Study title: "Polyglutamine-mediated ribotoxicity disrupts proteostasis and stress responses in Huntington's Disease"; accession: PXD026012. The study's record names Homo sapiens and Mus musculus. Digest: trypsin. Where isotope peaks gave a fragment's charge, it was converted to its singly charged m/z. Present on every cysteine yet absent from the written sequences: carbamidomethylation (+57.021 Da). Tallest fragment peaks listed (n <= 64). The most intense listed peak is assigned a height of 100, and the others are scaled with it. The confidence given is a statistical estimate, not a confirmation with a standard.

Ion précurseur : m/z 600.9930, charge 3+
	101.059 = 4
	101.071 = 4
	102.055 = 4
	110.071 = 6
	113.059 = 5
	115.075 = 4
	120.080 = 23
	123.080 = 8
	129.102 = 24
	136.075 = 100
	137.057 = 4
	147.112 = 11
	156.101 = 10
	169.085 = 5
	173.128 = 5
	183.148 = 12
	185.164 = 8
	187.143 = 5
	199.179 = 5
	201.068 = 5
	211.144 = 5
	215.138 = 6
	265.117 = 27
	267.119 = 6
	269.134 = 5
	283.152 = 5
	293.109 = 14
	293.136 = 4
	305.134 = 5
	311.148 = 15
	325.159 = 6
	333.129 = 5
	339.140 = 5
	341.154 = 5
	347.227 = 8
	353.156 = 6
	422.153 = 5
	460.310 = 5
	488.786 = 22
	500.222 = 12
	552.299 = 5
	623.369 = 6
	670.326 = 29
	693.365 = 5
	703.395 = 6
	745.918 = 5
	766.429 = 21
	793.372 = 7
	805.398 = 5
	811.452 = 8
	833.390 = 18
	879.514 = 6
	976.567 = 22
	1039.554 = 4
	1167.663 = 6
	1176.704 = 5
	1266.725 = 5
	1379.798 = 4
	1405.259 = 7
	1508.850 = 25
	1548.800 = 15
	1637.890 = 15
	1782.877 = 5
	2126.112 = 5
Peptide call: YEEIVKEVSTYIK(lac)K
Conf.: 75%
Runners-up: anything else (25%)
Ions assigned:
	101.059 = 4 ?
	101.071 = 4 ?
	102.055 = 4 E immonium
	110.071 = 6 ?
	113.059 = 5 ?
	115.075 = 4 ?
	120.080 = 23 ?
	123.080 = 8 ?
	129.102 = 24 y(1)-H2O
	136.075 = 100 Y immonium
	137.057 = 4 ?
	147.112 = 11 y(1)
	156.101 = 10 ?
	169.085 = 5 ?
	173.128 = 5 ?
	183.148 = 12 ?
	185.164 = 8 ?
	187.143 = 5 ?
	199.179 = 5 ?
	201.068 = 5 ?
	211.144 = 5 ?
	215.138 = 6 ?
	265.117 = 27 a(2)
	267.119 = 6 ?
	269.134 = 5 ?
	283.152 = 5 ?
	293.109 = 14 b(2)
	293.136 = 4 ?
	305.134 = 5 ?
	311.148 = 15 ?
	325.159 = 6 ?
	333.129 = 5 ?
	339.140 = 5 ?
	341.154 = 5 ?
	347.227 = 8 y(2)
	353.156 = 6 ?
	422.153 = 5 b(3)
	460.310 = 5 y(3)
	488.786 = 22 ?
	500.222 = 12 ?
	552.299 = 5 ?
	623.369 = 6 y(4)
	670.326 = 29 ?
	693.365 = 5 ?
	703.395 = 6 ?
	745.918 = 5 y(12)-H2O++
	766.429 = 21 ?
	793.372 = 7 ?
	805.398 = 5 ?
	811.452 = 8 y(6)
	833.390 = 18 ?
	879.514 = 6 ?
	976.567 = 22 ?
	1039.554 = 4 y(8)
	1167.663 = 6 y(9)
	1176.704 = 5 ?
	1266.725 = 5 y(10)
	1379.798 = 4 y(11)
	1405.259 = 7 ?
	1508.850 = 25 y(12)
	1548.800 = 15 ?
	1637.890 = 15 y(13)
	1782.877 = 5 ?
	2126.112 = 5 ?